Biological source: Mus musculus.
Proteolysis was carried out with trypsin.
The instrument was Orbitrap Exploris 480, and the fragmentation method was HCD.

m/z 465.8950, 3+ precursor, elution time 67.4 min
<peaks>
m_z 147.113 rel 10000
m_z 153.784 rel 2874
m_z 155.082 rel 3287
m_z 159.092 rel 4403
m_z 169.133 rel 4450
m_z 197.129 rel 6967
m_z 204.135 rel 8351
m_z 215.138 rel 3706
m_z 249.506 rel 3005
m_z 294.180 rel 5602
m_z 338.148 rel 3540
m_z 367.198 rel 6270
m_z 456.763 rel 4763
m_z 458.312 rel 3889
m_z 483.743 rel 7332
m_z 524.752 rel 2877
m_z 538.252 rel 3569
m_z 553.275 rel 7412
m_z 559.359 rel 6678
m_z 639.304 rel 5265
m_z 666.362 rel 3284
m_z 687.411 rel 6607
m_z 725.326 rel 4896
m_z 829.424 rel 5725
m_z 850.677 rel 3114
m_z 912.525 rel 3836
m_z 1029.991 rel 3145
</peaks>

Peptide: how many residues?
Number of residues: 11.

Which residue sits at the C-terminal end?
Lysine, symbol K.

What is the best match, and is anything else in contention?
* TQAEHYLWYGK: 0.98

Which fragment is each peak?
{"y1+": 147.113, "imm. W": 159.092, "y2+": 204.135, "int(AEH)": 338.148, "y3+": 367.198, "y7++": 483.743, "y4+": 553.275, "y10-NH3++": 639.304, "y5+": 666.362, "y6+": 829.424}

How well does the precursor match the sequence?
We calculate m/z 465.8946, so the error is +0.9 ppm.